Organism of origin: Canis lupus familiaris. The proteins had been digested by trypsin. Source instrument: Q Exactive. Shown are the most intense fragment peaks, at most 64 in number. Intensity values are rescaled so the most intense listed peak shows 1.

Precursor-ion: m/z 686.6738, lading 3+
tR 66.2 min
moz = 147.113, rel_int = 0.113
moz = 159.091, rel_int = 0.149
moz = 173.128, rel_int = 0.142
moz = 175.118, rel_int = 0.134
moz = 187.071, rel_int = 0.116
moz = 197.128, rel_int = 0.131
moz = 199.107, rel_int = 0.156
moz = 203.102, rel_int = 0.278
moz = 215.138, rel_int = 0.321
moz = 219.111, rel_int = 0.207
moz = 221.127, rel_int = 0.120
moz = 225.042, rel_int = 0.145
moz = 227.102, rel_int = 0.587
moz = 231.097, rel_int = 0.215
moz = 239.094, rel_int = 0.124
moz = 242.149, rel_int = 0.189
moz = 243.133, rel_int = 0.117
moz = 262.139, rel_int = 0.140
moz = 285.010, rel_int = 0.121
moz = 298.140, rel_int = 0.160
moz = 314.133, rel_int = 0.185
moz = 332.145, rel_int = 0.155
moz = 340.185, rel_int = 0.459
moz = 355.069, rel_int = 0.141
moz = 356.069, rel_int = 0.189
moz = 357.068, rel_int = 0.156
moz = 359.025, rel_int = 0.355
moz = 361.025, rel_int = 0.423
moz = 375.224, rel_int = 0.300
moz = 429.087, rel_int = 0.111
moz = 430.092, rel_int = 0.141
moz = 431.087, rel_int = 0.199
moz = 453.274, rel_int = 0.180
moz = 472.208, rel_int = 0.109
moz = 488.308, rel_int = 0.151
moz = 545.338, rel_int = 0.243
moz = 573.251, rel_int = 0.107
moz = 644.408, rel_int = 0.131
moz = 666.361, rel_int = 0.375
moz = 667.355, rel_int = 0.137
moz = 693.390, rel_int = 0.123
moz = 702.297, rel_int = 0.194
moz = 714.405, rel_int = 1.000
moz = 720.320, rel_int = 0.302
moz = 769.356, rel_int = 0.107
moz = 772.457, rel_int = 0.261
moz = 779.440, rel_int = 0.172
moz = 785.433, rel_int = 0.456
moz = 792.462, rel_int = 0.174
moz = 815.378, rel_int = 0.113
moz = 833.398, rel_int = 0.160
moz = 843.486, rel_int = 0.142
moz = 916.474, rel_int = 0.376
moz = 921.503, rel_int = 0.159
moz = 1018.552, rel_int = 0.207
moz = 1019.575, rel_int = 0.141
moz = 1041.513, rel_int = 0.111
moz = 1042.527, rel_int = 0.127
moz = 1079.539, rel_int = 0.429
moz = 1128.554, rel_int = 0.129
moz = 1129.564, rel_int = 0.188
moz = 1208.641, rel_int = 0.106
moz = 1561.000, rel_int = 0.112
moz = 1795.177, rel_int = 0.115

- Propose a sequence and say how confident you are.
  TETFTGTLQYMAPEIIDK
Match confidence: 99%
Close rivals: nothing close

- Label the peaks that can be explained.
  147.113 [y1] | 203.102 [a2] | 231.097 [b2] | 262.139 [y2] | 298.140 [int(APE)] | 314.133 [b3-H2O] | 332.145 [b3] | 340.185 [int(PEI)] | 375.224 [y3] | 453.274 [int(PEII)] | 488.308 [y4] | 714.405 [y6] | 720.320 [b7-H2O] | 785.433 [y7] | 833.398 [b8-H2O] | 916.474 [y8] | 1079.539 [y9]

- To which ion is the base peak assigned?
  The m/z 714.405 peak is y6, meaning the last 6 residues (PEIIDK), charge 1+.

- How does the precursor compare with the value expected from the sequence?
  The mass error is -1.5 ppm, as the calculated m/z is 686.6748.

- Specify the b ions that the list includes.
  b2 and b3.